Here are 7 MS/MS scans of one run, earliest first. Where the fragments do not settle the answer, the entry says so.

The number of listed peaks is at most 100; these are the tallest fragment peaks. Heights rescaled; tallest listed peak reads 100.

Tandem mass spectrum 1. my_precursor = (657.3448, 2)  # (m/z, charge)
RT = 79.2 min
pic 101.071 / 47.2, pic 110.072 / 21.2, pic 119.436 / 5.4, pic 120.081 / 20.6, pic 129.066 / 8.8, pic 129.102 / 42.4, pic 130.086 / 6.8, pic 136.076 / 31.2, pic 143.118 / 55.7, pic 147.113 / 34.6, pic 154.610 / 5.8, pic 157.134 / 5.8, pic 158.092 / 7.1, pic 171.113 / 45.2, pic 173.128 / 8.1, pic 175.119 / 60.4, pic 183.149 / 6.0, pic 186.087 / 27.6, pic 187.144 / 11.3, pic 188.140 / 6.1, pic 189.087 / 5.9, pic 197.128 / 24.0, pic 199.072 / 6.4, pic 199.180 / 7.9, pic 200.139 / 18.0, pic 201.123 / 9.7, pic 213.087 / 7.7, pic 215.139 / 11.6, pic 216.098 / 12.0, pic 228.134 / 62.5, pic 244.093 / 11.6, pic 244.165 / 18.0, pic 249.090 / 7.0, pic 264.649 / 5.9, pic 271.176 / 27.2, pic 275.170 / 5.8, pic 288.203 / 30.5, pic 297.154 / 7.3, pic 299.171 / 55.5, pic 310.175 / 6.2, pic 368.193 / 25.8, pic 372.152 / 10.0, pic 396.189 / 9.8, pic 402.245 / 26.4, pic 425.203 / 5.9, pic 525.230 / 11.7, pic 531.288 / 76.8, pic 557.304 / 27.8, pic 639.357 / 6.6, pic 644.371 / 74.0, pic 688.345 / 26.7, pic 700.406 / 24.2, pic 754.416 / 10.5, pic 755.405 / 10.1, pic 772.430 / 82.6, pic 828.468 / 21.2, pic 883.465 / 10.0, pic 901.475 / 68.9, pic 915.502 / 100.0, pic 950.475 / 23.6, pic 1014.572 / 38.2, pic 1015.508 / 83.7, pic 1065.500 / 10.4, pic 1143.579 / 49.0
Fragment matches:
- imm(Q), 101.071
- int GA, 129.066
- a2, 143.118
- y1-17, 158.092
- b2, 171.113
- y1, 175.119
- int AN, 186.087
- a3, 200.139
- int NE-28, 216.098
- b3, 228.134
- int NE, 244.093
- y2-17, 271.176
- y2, 288.203
- b4, 299.171
- int NEQ, 372.152
- b5-17, 396.189
- y3, 402.245
- b6-17, 525.230
- y5, 644.371
- y6-18, 754.416
- y6-17, 755.405
- y6, 772.430
- y7-18, 883.465
- y7, 901.475
- y8, 1015.508
- y10, 1143.579
Sequence: GLGANEQVE[+14.0157]NLR, 30%

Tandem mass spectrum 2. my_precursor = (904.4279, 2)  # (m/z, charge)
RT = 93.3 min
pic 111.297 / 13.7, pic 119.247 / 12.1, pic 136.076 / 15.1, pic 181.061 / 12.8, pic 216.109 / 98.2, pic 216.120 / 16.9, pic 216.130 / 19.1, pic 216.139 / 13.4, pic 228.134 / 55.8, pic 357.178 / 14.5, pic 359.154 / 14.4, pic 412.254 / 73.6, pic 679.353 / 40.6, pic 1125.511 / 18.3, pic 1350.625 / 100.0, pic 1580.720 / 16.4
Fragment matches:
- imm(Y), 136.076
- b2, 228.134
- b3, 357.178
- int QET, 359.154
- y5, 679.353
- y9, 1125.511
- y11, 1350.625
- y13, 1580.720
Sequence: VQETPQS[+27.9949]ETTPFYPR, 15%; VQETPQSET[+27.9949]TPFYPR, 10%; VQETPQSETT[+27.9949]PFYPR, 10%

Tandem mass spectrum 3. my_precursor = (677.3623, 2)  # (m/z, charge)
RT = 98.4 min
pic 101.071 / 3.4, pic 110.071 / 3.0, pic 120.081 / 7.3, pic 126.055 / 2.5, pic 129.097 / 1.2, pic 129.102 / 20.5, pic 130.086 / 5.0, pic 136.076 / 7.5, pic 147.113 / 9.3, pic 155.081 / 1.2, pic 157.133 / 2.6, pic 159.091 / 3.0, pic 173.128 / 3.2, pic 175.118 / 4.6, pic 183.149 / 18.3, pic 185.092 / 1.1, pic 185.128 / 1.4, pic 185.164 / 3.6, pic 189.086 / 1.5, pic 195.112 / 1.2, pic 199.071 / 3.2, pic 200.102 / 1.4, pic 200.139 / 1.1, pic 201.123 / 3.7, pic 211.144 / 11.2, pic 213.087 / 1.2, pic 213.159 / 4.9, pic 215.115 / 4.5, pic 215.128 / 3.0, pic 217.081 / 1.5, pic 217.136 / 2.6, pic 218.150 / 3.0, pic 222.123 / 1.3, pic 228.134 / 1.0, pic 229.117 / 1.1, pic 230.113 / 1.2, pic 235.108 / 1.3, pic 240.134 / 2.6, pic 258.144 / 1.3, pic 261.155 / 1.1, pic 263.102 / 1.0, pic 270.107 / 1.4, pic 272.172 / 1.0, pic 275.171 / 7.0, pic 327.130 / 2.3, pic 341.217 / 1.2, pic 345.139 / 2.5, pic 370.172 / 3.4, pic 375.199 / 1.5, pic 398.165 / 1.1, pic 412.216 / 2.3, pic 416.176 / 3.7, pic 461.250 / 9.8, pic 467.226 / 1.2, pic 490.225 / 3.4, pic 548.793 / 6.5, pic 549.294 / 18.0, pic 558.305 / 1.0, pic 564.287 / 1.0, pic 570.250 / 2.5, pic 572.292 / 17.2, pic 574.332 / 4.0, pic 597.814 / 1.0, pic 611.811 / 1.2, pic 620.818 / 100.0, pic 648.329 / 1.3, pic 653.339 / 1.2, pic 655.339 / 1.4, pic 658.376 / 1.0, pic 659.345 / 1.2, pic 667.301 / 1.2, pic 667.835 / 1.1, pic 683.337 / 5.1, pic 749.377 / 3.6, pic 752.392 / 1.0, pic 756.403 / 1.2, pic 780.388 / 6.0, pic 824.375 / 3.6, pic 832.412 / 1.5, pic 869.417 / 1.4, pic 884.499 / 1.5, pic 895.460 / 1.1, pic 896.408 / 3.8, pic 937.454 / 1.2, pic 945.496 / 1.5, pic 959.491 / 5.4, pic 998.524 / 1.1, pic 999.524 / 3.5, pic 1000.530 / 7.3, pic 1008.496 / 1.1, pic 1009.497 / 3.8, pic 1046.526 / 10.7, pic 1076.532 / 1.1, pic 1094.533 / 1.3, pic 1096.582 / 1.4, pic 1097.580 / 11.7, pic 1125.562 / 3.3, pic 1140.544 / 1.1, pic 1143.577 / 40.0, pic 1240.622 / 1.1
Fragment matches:
- imm(Q), 101.071
- y1-18, 129.102
- y1-17, 130.086
- y1, 147.113
- int AI-28, 157.133
- imm(W), 159.091
- a2, 183.149
- int PS, 185.092
- int AI, 185.128
- int PP, 195.112
- y2-18, 200.139
- y2-17, 201.123
- b2, 211.144
- y2, 218.150
- y3-17, 258.144
- y3, 275.171
- int PSGQ, 370.172
- y4, 461.250
- int PPSGQ, 467.226
- int PSGQT[+27.9949]A, 570.250
- y11^2+, 572.292
- y5, 574.332
- y12-18^2+, 611.811
- y12^2+, 620.818
- a8, 752.392
- y7-18, 756.403
- b8, 780.388
- y9, 959.491
- y10, 1046.526
- y11-18, 1125.562
- y11, 1143.577
- y12, 1240.622
Sequence: IPPSGQT[+27.9949]AIWGAK, 85%
Precursor error: +0.9 ppm | Order not fixed by the main ion series: G5-A8

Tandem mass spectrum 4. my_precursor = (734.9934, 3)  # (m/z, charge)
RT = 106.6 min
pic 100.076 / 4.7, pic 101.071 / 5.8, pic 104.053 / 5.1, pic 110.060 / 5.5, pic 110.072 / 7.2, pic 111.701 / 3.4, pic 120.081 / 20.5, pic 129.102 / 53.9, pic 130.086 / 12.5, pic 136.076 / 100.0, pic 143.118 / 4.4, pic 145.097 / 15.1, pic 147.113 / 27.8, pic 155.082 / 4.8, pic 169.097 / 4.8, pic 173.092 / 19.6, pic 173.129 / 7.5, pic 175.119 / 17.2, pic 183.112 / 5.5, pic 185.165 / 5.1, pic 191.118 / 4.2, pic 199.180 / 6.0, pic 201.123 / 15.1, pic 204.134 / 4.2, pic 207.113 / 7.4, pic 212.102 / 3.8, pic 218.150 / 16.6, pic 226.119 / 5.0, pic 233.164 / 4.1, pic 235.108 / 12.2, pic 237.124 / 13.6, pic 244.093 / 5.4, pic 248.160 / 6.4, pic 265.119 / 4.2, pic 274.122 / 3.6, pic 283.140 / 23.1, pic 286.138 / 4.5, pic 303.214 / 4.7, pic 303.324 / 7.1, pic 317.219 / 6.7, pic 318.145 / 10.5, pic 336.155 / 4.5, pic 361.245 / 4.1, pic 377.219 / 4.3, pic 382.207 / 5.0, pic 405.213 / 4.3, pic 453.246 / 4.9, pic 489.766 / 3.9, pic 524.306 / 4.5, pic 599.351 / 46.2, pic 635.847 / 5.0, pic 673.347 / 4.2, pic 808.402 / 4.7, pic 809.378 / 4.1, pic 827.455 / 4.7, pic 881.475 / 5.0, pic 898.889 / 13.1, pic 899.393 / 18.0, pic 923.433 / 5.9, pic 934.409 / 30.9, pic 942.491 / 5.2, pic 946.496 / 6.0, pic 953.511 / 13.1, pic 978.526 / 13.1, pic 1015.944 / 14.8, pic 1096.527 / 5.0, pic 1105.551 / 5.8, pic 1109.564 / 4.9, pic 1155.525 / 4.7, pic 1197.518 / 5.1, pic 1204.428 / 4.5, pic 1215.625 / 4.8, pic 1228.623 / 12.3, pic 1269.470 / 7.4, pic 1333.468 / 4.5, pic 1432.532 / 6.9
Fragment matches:
- imm(M), 104.053
- imm(H), 110.072
- imm(F), 120.081
- y1-18, 129.102
- y1-17, 130.086
- imm(Y), 136.076
- a2, 145.097
- y1, 147.113
- b2-18, 155.082
- int PA, 169.097
- b2, 173.092
- y2-17, 201.123
- int YA-28, 207.113
- y2, 218.150
- int YA, 235.108
- int TY-28, 237.124
- int TY, 265.119
- int PAN, 283.140
- y3, 317.219
- b3-18, 318.145
- b3, 336.155
- int VPAN, 382.207
- int PANVA, 453.246
- y6, 599.351
- y8, 827.455
- y15^2+, 898.889
- y15^2+ M+1, 899.393
- y16^2+, 934.409
- y9, 942.491
- y17^2+, 1015.944
- y10, 1105.551
Sequence: ATYAM[+31.9898]EFDHYDEVPANVAK, 85%
Precursor error: +0.4 ppm | Order not fixed by the main ion series: A1-T2, M5-H9, E12-V13, P14-N16

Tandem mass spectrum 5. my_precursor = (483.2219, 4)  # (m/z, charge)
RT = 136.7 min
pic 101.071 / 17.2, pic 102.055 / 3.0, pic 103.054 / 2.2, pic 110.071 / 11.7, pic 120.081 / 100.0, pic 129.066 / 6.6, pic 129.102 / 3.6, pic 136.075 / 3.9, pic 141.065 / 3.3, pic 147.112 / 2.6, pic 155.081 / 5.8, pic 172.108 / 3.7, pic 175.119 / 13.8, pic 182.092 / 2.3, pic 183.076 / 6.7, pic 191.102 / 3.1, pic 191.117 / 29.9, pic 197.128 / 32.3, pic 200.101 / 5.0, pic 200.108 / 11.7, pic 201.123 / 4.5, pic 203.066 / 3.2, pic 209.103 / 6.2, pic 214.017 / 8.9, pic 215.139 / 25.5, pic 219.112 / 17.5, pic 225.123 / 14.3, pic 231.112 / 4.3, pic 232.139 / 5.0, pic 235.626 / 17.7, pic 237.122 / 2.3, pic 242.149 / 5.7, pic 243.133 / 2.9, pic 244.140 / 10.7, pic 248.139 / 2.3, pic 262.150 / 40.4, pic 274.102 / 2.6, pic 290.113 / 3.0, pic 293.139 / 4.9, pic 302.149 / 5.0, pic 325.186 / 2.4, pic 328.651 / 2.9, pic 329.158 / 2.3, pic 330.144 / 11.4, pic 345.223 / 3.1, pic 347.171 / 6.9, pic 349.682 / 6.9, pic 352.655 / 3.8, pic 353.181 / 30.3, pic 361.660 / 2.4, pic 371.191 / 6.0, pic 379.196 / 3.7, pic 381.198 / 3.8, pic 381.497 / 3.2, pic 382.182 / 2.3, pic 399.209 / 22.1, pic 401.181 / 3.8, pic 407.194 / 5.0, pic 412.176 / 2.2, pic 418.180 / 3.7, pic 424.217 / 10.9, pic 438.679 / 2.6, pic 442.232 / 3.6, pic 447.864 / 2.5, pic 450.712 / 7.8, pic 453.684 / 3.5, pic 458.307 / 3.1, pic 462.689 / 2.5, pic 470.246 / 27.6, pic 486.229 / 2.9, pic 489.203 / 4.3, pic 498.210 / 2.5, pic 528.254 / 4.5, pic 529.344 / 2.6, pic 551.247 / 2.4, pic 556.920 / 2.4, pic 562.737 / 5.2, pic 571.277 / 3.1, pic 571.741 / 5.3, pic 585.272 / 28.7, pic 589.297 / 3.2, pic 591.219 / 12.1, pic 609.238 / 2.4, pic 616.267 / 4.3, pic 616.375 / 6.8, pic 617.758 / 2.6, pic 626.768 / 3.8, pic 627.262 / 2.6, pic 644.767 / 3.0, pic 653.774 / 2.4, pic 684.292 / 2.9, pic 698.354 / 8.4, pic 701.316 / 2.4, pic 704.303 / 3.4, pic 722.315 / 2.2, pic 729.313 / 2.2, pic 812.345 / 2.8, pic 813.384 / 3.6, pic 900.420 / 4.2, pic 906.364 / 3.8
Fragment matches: no ion series assigned
Sequence: no peptide assigned

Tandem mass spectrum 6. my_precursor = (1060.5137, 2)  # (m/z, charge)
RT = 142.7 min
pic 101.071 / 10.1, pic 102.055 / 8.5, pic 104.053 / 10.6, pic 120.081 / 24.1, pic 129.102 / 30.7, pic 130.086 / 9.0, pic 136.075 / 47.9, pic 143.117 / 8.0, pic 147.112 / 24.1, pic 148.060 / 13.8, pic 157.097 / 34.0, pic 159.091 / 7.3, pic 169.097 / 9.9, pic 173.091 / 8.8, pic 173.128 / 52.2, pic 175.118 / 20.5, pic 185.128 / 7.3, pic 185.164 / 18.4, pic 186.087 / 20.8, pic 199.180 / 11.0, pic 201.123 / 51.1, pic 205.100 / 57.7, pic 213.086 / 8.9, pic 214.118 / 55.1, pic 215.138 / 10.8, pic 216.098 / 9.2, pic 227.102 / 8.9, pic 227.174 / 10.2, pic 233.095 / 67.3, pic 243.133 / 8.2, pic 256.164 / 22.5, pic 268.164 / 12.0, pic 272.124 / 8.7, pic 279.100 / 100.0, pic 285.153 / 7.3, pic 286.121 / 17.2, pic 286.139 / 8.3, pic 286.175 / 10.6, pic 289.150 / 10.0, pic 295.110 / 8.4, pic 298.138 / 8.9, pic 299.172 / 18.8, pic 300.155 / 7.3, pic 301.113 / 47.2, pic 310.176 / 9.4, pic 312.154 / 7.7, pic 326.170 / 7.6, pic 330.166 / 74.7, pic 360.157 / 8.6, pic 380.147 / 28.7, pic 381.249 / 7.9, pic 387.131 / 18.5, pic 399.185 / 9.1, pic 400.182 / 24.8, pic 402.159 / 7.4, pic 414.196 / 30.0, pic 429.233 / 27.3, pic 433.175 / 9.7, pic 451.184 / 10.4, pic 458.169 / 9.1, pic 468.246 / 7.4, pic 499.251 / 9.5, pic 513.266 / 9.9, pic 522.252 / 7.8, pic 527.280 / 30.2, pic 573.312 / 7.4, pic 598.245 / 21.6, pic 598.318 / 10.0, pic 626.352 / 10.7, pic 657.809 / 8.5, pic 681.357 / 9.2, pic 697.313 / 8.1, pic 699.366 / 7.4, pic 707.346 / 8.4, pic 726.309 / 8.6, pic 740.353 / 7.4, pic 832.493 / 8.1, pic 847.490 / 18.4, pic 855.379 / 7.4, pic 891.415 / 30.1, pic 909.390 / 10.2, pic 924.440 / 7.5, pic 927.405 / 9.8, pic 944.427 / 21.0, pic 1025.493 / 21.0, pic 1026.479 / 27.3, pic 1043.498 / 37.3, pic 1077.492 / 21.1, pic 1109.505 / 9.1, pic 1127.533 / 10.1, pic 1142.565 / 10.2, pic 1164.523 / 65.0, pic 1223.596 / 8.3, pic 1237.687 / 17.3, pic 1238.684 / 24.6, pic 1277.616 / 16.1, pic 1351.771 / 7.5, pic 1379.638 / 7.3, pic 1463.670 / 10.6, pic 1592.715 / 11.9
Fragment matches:
- imm(Q), 101.071
- imm(E), 102.055
- imm(M), 104.053
- y1, 148.060
- a2, 173.128
- b2, 201.123
- int LAT-18, 268.164
- int VDG, 272.124
- y2, 279.100
- int DAV, 286.139
- int LAT, 286.175
- int GQL, 299.172
- int NDA, 301.113
- b3-18, 312.154
- b3, 330.166
- y3, 380.147
- int NDAV, 400.182
- int TNDA, 402.159
- int DGQL, 414.196
- b4, 429.233
- y4-18, 433.175
- y4, 451.184
- b7-18, 740.353
- b8-18, 855.379
- b9-17, 927.405
- b9, 944.427
- b10-18, 1025.493
- b10-17, 1026.479
- b10, 1043.498
- b11, 1142.565
Sequence: SIEVNTNDAVVDGQLLATME with an M+1 precursor, 98%
Order not fixed by the main ion series: S1-I2, N5-A9, D12-L16

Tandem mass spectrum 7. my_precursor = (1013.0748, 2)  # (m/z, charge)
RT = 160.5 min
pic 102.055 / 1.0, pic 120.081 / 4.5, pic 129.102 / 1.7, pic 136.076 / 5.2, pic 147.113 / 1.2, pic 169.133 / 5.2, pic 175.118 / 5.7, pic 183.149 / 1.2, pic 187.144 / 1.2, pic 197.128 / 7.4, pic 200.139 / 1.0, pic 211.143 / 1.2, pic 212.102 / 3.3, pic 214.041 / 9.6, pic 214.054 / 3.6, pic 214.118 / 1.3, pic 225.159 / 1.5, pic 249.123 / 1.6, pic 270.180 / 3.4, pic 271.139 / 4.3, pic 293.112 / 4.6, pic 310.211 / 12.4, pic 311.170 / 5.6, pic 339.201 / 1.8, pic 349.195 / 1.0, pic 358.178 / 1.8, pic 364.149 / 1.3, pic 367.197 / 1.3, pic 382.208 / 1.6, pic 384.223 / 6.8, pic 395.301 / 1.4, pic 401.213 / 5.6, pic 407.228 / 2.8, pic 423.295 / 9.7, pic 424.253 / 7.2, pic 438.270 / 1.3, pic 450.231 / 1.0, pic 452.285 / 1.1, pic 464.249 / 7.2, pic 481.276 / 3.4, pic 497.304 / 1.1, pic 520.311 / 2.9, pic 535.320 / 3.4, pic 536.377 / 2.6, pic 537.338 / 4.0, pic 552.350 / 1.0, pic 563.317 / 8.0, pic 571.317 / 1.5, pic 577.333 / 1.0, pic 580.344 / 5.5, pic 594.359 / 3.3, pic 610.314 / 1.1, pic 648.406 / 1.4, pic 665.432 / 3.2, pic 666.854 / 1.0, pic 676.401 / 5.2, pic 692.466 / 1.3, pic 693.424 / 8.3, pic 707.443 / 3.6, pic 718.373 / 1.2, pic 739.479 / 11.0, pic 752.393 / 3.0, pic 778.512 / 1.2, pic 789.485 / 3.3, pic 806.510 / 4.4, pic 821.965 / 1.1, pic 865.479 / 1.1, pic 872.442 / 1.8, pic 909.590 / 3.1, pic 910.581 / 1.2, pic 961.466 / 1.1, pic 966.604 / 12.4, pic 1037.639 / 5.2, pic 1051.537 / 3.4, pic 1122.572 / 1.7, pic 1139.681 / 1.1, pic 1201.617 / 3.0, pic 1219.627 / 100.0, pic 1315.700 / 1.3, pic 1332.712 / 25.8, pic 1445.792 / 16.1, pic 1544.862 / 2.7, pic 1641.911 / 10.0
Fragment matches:
- imm(E), 102.055
- imm(F), 120.081
- int PV-28, 169.133
- y1, 175.118
- int LP-28, 183.149
- int PV, 197.128
- int LP, 211.143
- int NP, 212.102
- int VN, 214.118
- int FT, 249.123
- b3, 270.180
- int GVN, 271.139
- int PVL, 310.211
- int VNP, 311.170
- int LPAG, 339.201
- b4-17, 367.197
- b4, 384.223
- int PVLL, 423.295
- int NPVL, 424.253
- b5-17, 464.249
- b5, 481.276
- a6, 552.350
- b6-17, 563.317
- b6, 580.344
- y11^2+, 610.314
- a7, 665.432
- y12^2+, 666.854
- b7-17, 676.401
- b7, 693.424
- y6, 752.393
- a8, 778.512
- b8-17, 789.485
- b8, 806.510
- y7, 865.479
- y9, 1051.537
- y10, 1122.572
- y11-18, 1201.617
- y11, 1219.627
- y12, 1332.712
- y13, 1445.792
- y14, 1544.862
- y15, 1641.911
Sequence: LGVNPVLLPAGEIFTSLER, 80%; LGVNPVLLPAGELYTALER, 15%

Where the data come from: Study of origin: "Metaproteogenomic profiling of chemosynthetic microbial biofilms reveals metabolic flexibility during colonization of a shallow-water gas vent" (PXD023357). Metaproteogenomic study of filamentous chemosynthetic microbial biofilms at a shallow-water CO2/H2S gas vent, comparing a young biofilm (grown 4 days on glass slides) with an established filament community on rocks. One sample of each stage was analysed by label-free metaproteomics, with metagenomes used for protein identification. Sample conditions: organism: microbial mat metagenome (Epsilon- and Gammaproteobacteria); material: filamentous microbial biofilm; setting: shallow-water marine gas vent, about 3 m depth; extract: total protein, Laemmli buffer and urea, in-gel trypsin digest; method: label-free nanoLC-MS/MS, C18, Q Exactive HF, data-dependent acquisition. Peptides were generated by digestion with trypsin.